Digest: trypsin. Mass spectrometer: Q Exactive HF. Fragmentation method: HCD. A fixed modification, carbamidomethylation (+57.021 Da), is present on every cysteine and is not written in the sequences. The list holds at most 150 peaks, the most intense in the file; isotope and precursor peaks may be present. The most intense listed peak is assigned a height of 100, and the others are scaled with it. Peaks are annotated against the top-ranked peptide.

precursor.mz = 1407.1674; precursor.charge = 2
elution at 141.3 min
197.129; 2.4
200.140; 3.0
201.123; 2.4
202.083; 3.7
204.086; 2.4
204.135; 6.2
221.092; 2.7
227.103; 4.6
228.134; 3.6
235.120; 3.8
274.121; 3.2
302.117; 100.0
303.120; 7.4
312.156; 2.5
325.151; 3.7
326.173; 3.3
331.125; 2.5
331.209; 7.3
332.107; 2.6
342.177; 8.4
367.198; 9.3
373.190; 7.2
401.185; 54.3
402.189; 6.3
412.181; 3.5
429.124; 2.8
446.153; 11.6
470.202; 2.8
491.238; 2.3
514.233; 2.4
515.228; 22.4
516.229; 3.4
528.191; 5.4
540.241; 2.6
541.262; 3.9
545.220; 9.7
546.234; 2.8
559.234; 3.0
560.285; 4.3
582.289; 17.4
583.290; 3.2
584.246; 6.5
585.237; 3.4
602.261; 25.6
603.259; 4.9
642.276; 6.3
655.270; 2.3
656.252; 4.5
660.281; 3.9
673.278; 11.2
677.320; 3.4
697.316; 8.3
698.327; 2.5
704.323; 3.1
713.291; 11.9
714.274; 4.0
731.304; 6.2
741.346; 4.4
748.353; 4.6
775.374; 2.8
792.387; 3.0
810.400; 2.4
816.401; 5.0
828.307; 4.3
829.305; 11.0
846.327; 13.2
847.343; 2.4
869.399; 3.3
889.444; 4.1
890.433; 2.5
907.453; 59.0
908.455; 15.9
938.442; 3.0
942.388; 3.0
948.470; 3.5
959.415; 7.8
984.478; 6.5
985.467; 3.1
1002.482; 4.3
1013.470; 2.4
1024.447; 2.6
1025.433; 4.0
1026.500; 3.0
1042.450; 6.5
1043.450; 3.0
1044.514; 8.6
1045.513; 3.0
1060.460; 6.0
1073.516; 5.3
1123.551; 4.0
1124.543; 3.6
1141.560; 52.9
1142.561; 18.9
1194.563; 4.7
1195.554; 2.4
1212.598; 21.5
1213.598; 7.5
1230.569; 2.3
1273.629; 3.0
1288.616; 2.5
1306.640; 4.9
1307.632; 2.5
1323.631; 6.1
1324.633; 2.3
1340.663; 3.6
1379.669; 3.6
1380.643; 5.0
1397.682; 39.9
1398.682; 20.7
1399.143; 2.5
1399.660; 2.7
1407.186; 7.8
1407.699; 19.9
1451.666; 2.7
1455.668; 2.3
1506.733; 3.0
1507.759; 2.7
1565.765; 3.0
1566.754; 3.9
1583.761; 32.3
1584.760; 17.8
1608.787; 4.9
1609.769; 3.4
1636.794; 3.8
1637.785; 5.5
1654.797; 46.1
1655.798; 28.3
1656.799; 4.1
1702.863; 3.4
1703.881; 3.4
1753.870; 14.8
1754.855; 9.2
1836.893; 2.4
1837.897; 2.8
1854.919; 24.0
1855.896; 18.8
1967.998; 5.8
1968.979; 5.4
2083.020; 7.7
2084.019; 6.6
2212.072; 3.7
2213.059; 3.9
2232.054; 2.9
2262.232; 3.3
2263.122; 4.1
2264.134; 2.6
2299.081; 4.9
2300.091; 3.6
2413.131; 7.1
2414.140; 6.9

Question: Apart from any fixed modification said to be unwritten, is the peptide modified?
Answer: Yes: acetylation on the N-terminus.

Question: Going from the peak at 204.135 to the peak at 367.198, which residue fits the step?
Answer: The spacing of 163.063 matches tyrosine (Y), whose residue mass is 163.063.

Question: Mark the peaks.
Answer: internal QV-28 (200.140) | internal TV (201.123) | internal NS (202.083) | y2 (204.135) | internal YG (221.092) | internal QV (228.134) | internal PH (235.120) | a2 (274.121) | b2 (302.117) | b2 M+1 (303.120) | internal PLD (326.173) | internal NSE (331.125) | internal SED (332.107) | internal QVN (342.177) | y3 (367.198) | a3 (373.190) | b3 (401.185) | b3 M+1 (402.189) | internal NSED (446.153) | b4 (515.228) | b4 M+1 (516.229) | internal PLDSQ (541.262) | internal PHPLD (560.285) | y5 (582.289) | y5 M+1 (583.290) | b5-18 (584.246) | b5-17 (585.237) | b5 (602.261) | b5 M+1 (603.259) | y6 (697.316) | internal PLDSQY (704.323) | b6-18 (713.291) | b6-17 (714.274) | b6 (731.304) | y14^2+ (792.387) | y7 (810.400) | b7-17 (829.305) | b7 (846.327) | y8-18 (889.444) | y8-17 (890.433) | y8 (907.453) | y8 M+1 (908.455) | b8-17 (942.388) | b8 (959.415) | y9-18 (1026.500) | b9-18 (1042.450) | b9-18 M+1 (1043.450) | y9 (1044.514) | y9 M+1 (1045.513) | b9 (1060.460) | y10-18 (1123.551) | y10 (1141.560) | y10 M+1 (1142.561) | y11 (1212.598) | y11 M+1 (1213.598) | b11 (1230.569) | y12-17 (1323.631) | y12-17 M+1 (1324.633) | y12 (1340.663) | y13-18 (1379.669) | y13-17 (1380.643) | y13 (1397.682) | y13 M+1 (1398.682) | b13-18 (1455.668) | y14-18 (1565.765) | y14 (1583.761) | y14 M+1 (1584.760) | y15-18 (1636.794) | y15-17 (1637.785) | y15 (1654.797) | y15 M+1 (1655.798) | y15 M+2 (1656.799) | y16 (1753.870) | y17-18 (1836.893) | y17-18 M+1 (1837.897) | y17 (1854.919) | y18 (1967.998) | y19 (2083.020) | y19 M+1 (2084.019) | y20 (2212.072) | y20 M+1 (2213.059) | b20 (2232.054) | y21 (2299.081) | y21 M+1 (2300.091) | y22 (2413.131) | y22 M+1 (2414.140)

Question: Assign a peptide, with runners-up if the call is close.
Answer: [Acetyl]-MQVNSEDITVAWGQAPHPLDSQYGK
P(correct): 0.99
Not ruled out: none